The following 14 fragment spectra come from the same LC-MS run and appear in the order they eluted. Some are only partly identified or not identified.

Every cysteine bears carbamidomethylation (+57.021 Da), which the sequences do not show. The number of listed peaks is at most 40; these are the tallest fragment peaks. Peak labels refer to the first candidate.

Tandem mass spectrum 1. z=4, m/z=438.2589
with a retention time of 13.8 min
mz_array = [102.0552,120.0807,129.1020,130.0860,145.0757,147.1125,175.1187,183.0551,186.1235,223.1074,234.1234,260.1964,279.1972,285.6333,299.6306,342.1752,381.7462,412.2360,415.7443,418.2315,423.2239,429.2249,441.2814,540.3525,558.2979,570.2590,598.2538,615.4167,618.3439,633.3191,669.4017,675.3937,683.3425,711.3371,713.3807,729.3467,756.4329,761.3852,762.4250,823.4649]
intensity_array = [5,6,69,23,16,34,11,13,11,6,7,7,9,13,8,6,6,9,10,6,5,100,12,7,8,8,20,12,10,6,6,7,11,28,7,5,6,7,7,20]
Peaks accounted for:
147.1125	y1
823.4649	y8
412.2360	y8++
441.2814	b4
540.3525	b5
129.1020	y1-H2O
130.0860	y1-NH3
186.1235	y2-H2O
120.0807	b2-H2O++
102.0552	Imm-E
Peptide: KQLAVAEGKPPEAPKGK at M+2 - 80%

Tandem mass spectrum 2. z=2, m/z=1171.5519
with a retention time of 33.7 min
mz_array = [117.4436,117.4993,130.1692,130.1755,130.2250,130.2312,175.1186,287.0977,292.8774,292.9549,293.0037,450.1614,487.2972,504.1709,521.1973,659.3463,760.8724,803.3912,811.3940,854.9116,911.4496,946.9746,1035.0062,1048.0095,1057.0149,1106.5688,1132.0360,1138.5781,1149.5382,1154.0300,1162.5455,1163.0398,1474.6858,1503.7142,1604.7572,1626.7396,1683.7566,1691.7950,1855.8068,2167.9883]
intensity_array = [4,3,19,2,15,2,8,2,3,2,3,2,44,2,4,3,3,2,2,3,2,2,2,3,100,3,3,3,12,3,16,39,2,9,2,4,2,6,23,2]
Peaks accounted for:
175.1186	y1
487.2972	y5
659.3463	y7
1106.5688	y10
760.8724	y14++
811.3940	y15++
854.9116	y16++
911.4496	y17++
946.9746	y18++
1057.0149	y20++
287.0977	b3
450.1614	b4
521.1973	b5
1683.7566	b15
1855.8068	b17
2167.9883	b21
1503.7142	y14-NH3
1604.7572	y15-NH3
1691.7950	y16-NH3
1048.0095	y20-H2O++
504.1709	b5-NH3
1162.5455	p-H2O++
1163.0398	p-NH3++
Peptide: NN[Deamidated]GYAISTPTSEQYRGDGIAAR - 98%
Matched intensity: 77%; Taxon: Homo sapiens; Order taken from the database: N1-N2, P9-E12, Q13-R15, G16-D17, G18-A21

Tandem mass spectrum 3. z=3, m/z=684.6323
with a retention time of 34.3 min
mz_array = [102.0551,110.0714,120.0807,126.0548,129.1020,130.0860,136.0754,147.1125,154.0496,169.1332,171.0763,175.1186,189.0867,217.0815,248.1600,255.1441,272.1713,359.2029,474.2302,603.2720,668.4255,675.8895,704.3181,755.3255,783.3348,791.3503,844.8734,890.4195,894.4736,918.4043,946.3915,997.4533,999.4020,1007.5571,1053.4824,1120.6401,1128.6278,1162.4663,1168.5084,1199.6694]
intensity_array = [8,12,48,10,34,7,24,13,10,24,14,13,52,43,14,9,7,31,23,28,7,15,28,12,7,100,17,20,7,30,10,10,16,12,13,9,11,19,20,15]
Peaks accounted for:
175.1186	y1
272.1713	y2
359.2029	y3
474.2302	y4
603.2720	y5
704.3181	y6
791.3503	y7
890.4195	y8
1053.4824	y9
1168.5084	y10
844.8734	y14++
918.4043	y15++
217.0815	b2
999.4020	b8
1162.4663	b9
255.1441	y2-NH3
189.0867	a2
102.0551	Imm-E
120.0807	Imm-F
136.0754	Imm-Y
Peptide: SEFSW[Dioxidation]SKDYVSTEDSPR - 85%
Matched intensity: 68%; Taxon: Homo sapiens; Order taken from the database: S1-E2, S4-K7

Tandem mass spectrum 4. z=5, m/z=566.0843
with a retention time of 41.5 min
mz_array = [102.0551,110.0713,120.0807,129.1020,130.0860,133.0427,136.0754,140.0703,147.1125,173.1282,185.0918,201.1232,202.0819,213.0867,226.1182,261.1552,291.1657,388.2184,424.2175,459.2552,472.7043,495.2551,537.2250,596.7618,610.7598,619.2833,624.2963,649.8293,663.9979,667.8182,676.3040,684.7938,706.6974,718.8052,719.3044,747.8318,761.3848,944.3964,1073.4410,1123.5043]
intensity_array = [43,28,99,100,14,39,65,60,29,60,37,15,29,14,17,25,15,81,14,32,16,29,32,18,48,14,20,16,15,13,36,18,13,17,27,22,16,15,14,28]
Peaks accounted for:
147.1125	y1
261.1552	y2
424.2175	y3
495.2551	y4
624.2963	y5
1123.5043	y9
663.9979	y16+++
706.6974	y17+++
129.1020	y1-H2O
130.0860	y1-NH3
213.0867	b2-H2O
102.0551	a1
110.0713	Imm-H
120.0807	Imm-F
133.0427	Imm-C(cam)
136.0754	Imm-Y
Peptide: ETSNLYKLQFHNVKPECLEAYNK at M+1 - 90%
Matched intensity: 46%; Taxon: Homo sapiens; Order taken from the database: E1-Y6, L8-K14, P15-L18

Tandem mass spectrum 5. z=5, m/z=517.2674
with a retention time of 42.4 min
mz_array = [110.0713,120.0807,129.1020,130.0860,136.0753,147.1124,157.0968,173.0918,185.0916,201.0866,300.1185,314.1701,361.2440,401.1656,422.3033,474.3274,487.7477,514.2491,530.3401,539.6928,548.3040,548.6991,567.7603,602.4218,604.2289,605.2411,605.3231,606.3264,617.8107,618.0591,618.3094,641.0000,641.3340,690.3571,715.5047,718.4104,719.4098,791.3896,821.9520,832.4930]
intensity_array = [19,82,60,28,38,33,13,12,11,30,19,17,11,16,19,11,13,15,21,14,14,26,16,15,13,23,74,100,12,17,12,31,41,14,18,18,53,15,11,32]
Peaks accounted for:
147.1124	y1
361.2440	y3
474.3274	y4
602.4218	y5
715.5047	y6
422.3033	y7++
530.3401	y9++
821.9520	y14++
548.3040	y14+++
641.0000	y16+++
514.2491	b5
129.1020	y1-H2O
130.0860	y1-NH3
300.1185	PSD internal
401.1656	PSDT internal
110.0713	Imm-H
120.0807	Imm-F
136.0753	Imm-Y
641.3340	y16+++ isotope
Peptide: IPSDTFYDHEDTTTDKLKLTLK at M+1 - 90%
Matched intensity: 48%; Taxon: Homo sapiens; Order taken from the database: I1-T5, Y7-D8, H9-T13, T14-D15, T20-L21

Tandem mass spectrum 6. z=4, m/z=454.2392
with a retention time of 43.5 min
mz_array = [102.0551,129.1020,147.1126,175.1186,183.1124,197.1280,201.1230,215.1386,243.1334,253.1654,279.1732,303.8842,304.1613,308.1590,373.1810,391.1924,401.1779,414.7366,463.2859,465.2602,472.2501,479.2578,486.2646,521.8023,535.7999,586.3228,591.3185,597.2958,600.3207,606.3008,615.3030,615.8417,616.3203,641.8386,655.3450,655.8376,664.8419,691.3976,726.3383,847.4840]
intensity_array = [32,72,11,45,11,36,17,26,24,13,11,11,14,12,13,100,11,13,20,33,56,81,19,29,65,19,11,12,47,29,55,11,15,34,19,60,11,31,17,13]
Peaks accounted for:
175.1186	y1
304.1613	y2
373.1810	y3
486.2646	y4
615.3030	y5
308.1590	y5++
472.2501	b4
414.7366	b7++
479.2578	b8++
535.7999	b9++
600.3207	b10++
664.8419	b11++
597.2958	y5-H2O
726.3383	y6-H2O
606.3008	y10-H2O++
253.1654	b2-NH3
655.3450	b6-NH3
591.3185	b10-H2O++
655.8376	b11-H2O++
183.1124	IS[Dehydrated] internal
201.1230	LS internal
215.1386	EL-CO internal
243.1334	EL internal
102.0551	Imm-E
Peptide: LRSDLSRELEEIS[Dehydrated]ER - 55%; LRSDLSRELEE[Dehydrated]ISER - 25%; LRSDLSRELEEISE[Dehydrated]R - 5%
Localization is not certain.

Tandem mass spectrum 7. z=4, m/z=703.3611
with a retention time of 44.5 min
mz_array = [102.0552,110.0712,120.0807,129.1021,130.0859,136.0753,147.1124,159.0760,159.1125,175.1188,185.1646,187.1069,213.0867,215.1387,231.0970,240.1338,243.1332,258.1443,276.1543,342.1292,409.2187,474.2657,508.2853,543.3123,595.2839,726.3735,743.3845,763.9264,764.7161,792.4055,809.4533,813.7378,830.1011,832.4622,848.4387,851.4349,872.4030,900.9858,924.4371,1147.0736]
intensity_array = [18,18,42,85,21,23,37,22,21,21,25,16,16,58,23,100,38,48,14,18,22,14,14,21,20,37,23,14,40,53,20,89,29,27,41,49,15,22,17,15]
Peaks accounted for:
147.1124	y1
276.1543	y2
543.3123	y5
763.9264	y14++
832.4622	y15++
900.9858	y16++
726.3735	y19+++
764.7161	y20+++
813.7378	y21+++
851.4349	y22+++
159.0760	b2
258.1443	b3
129.1021	y1-H2O
130.0859	y1-NH3
240.1338	b3-H2O
159.1125	SV-CO internal
187.1069	SV internal
215.1387	LE-CO internal
243.1332	LE internal
102.0552	Imm-E
110.0712	Imm-H
120.0807	Imm-F
Peptide: ASVLFDTM[Oxidation]QHHLALNRDLSTPGLEK at M+1 - 80%; ASVLFDTM[Oxidation]Q[Deamidated]HHLALNRDLSTPGLEK - 5%
A deamidated peptide is hard to tell from a heavier isotope of the unmodified one.
Taxon: Homo sapiens

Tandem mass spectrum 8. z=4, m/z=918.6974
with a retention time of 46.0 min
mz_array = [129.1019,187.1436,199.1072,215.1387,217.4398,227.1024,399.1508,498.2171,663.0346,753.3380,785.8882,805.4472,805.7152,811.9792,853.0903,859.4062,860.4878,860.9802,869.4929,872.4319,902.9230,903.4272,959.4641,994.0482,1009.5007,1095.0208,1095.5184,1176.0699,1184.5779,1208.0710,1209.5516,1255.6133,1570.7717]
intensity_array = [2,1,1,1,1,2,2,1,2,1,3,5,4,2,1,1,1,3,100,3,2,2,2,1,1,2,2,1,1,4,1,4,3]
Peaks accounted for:
1570.7717	y14
785.8882	y14++
859.4062	y15++
902.9230	y16++
959.4641	y17++
1095.0208	y20++
1208.0710	y22++
805.7152	y22+++
215.1387	b2
872.4319	b8
1184.5779	b11
1255.6133	b12
129.1019	y1-H2O
1176.0699	y22-CH4SO++
187.1436	a2
903.4272	y16++ isotope
1095.5184	y20++ isotope
Peptide: LTAEEKEAPSQAPEGDVISM[Oxidation]PPLHTSEEELGFSK at M+2 - 90%
Matched intensity: 23%; Taxon: Homo sapiens; Order taken from the database: L1-T2, A3-A8, P9-Q11, P13-E14, G15-V17, P21-K34

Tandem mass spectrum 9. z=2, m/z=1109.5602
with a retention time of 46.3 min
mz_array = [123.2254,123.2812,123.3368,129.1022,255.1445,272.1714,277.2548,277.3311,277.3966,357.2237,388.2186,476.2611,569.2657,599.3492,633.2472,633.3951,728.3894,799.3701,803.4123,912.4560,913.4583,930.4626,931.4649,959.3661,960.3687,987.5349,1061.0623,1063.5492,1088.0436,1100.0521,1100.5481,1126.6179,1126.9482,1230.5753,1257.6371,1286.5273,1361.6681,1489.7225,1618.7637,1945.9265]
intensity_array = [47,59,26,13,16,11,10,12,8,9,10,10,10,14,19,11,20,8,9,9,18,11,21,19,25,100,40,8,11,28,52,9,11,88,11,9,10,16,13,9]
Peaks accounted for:
272.1714	y2
476.2611	y4
803.4123	y7
987.5349	y9
1361.6681	y12
1489.7225	y13
1618.7637	y14
357.2237	b3
599.3492	b5
728.3894	b6
1230.5753	b10
1945.9265	b17
255.1445	y2-NH3
1100.0521	p-H2O++
1100.5481	p-NH3++
Peptide: LSRLEEQCVDALQAQGFPR at M+1 - 90%
Matched intensity: 48%; Taxon: Homo sapiens; Order taken from the database: L1-R3, L4-E5, C8-D10, A11-L12, Q13-Q15, G16-F17, P18-R19

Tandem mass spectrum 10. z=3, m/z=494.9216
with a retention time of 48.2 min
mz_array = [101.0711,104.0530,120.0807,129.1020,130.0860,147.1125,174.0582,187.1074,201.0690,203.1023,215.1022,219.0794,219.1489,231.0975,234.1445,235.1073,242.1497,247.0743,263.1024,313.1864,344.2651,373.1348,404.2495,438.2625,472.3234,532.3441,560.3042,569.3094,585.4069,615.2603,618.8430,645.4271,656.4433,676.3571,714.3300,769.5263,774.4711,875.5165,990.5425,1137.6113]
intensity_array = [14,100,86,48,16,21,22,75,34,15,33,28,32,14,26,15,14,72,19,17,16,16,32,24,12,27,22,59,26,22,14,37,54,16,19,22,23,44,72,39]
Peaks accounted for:
147.1125	y1
234.1445	y2
404.2495	y4
532.3441	y5
645.4271	y6
774.4711	y7
875.5165	y8
438.2625	y8++
990.5425	y9
1137.6113	y10
569.3094	y10++
618.8430	y11++
676.3571	y12++
247.0743	b2
129.1020	y1-H2O
130.0860	y1-NH3
560.3042	y10-H2O++
219.0794	a2
187.1074	N[Deamidated]V-CO internal
203.1023	TE-CO internal
215.1022	N[Deamidated]V internal
231.0975	TE internal
235.1073	FD-CO internal
263.1024	FD internal
104.0530	Imm-M
120.0807	Imm-F
Peptide: MN[Deamidated]VFDTELKGLSK - 99%
Matched intensity: 75%; Taxon: Homo sapiens; Order taken from the database: G10-L11

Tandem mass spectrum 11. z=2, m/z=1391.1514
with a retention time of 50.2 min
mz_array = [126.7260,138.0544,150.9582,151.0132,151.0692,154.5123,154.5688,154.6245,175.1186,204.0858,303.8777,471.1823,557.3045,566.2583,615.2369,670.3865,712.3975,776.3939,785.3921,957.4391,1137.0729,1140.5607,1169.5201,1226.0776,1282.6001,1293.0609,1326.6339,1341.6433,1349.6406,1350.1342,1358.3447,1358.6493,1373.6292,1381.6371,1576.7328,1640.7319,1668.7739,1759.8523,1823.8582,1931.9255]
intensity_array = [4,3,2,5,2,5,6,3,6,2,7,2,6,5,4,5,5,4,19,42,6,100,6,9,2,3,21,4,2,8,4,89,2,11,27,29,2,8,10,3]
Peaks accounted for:
175.1186	y1
785.3921	y6
957.4391	y8
1169.5201	y10
1282.6001	y11
1640.7319	y14
557.3045	b5
670.3865	b6
1140.5607	b11
1823.8582	b17
1576.7328	y14-CH4SO
1759.8523	b17-CH4SO
1358.6493	p-CH4SO++
1381.6371	p-H2O++
471.1823	PGNSD internal
Peptide: GRTLEIPGNSDPNM[Oxidation]IPDGDFNSYVR at M+1 - 90%
Matched intensity: 75%; Order taken from the database: G1-E5, P7-D11, P12-M14, P16-D17, G18-D19, F20-V24

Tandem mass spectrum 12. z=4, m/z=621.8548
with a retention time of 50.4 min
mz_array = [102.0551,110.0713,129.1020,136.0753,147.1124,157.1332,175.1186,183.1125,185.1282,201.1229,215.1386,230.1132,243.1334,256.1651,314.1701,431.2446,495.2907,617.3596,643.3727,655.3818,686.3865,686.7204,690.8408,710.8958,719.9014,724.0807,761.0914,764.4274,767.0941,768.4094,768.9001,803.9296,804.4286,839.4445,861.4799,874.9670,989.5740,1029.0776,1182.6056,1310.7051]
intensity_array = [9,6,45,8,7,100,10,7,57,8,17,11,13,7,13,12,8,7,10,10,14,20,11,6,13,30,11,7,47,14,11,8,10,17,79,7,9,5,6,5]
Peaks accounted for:
175.1186	y1
617.3596	y5
764.4274	y6
861.4799	y7
431.2446	y7++
989.5740	y8
495.2907	y8++
643.3727	y16+++
1029.0776	y17++
686.3865	y17+++
724.0807	y18+++
767.0941	y19+++
185.1282	b2
314.1701	b3
157.1332	a2
215.1386	LE-CO internal
243.1334	LE internal
102.0551	Imm-E
686.7204	y17+++ isotope
Peptide: ALELEQELRQGVKKPFTEVIR at M+1 - 90%
Matched intensity: 67%; Taxon: Homo sapiens; Order taken from the database: A1-L2, Q6-K13, T17-I20

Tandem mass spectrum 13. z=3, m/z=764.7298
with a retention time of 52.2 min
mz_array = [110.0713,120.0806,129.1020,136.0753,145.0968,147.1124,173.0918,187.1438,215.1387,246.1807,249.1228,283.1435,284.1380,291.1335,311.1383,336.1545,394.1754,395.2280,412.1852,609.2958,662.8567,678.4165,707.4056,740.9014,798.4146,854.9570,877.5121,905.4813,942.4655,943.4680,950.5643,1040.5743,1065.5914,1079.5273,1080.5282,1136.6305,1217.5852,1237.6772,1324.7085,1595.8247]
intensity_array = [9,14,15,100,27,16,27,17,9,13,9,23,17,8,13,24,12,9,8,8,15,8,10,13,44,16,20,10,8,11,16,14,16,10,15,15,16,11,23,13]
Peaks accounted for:
147.1124	y1
246.1807	y2
678.4165	y6
950.5643	y9
1065.5914	y10
1136.6305	y11
1237.6772	y12
1324.7085	y13
662.8567	y13++
740.9014	y15++
1595.8247	y16
798.4146	y16++
854.9570	y17++
905.4813	y18++
173.0918	b2
336.1545	b3
129.1020	y1-H2O
145.0968	a2
187.1438	TI-CO internal
215.1387	TI internal
249.1228	FT internal
283.1435	YF-CO internal
311.1383	YF internal
394.1754	YFT-H2O internal
412.1852	YFT internal
120.0806	Imm-F
136.0753	Imm-Y
Peptide: TAYFTIN[Deamidated]GVSTADSGKYGLVVK - 99%
Matched intensity: 77%; Taxon: Homo sapiens; Order taken from the database: T1-A2, G8-V9, S14-K16, Y17-V20

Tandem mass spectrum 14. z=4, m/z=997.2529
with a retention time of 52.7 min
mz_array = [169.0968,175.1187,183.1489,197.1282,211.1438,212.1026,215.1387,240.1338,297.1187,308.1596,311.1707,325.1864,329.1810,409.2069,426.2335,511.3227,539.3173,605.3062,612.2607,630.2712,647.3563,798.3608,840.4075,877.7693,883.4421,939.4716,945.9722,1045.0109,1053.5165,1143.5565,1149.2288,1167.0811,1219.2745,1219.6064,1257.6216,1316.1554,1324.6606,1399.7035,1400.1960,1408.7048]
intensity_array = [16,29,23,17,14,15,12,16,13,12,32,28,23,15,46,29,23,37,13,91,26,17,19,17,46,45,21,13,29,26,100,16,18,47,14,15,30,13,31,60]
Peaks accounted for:
175.1187	y1
647.3563	y5
605.3062	y9++
945.9722	y15++
1053.5165	y17++
1167.0811	y19++
883.4421	y22+++
1408.7048	y24++
939.4716	y24+++
1149.2288	y31+++
1219.2745	y33+++
215.1387	b2
329.1810	b3
426.2335	b4
539.3173	b5
1045.0109	y17-NH3++
1316.1554	y22-NH3++
1399.7035	y24-H2O++
1400.1960	y24-NH3++
197.1282	b2-H2O
311.1707	b3-H2O
409.2069	b4-NH3
511.3227	a5
169.0968	PA internal
183.1489	PL-CO internal
211.1438	PL internal
212.1026	NP internal
240.1338	PAA internal
325.1864	NPL internal
1219.6064	y33+++ isotope
Peptide: ITNPLPAASSTDPAPFANINTPVLQEDYRQDSQTRR at M+2 - 90%
Matched intensity: 77%; Taxon: Homo sapiens; Order taken from the database: I1-T2, P6-D12, P13-A14, P15-A17, N18-I19, N20-T21, P22-D27, Y28-D31, S32-R35

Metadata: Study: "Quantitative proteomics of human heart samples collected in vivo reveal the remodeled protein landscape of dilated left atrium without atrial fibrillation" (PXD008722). This one is from Homo sapiens. Tissue homogenized, TCA precipitated, reduced/alkylated, Lys-C/trypsin in-solution digest, C18 SepPak desalting, high-pH reversed-phase prefractionation into 12 fractions; nano-LC C18 1 h gradient, Q Exactive HF, positive ESI, data-dependent Top12 HCD. Experimental condition: material: right atrium biopsy; clinical group: mitral valve regurgitation; fraction: 3. Digestion: trypsin. Fragmentation technique: HCD.